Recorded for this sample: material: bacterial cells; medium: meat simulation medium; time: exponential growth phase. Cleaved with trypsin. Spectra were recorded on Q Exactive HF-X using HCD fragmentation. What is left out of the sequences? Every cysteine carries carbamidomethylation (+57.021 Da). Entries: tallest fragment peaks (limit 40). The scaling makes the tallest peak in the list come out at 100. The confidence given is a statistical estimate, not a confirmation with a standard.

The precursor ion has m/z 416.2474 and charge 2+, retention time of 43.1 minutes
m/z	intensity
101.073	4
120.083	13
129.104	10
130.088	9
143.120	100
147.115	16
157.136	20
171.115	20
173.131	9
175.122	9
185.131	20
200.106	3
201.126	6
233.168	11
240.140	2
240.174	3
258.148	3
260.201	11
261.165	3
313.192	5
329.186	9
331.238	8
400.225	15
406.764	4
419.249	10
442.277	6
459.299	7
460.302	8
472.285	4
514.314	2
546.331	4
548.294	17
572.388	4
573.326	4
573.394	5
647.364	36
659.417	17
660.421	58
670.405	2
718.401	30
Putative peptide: IAVEMLR
Certainty: 99%
PTMs: none
Calculated mass: 830.4684 Da
Mass error: +14.2 ppm
Bonds covered: 5 of 6
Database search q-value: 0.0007
Neutral mass: 830.480 Da
Stretches of unproven order: M5-L6
Annotation: 175.122: y1 | 419.249: y3 | 548.294: y4 | 647.364: y5 | 718.401: y6 | 185.131: b2 | 157.136: a2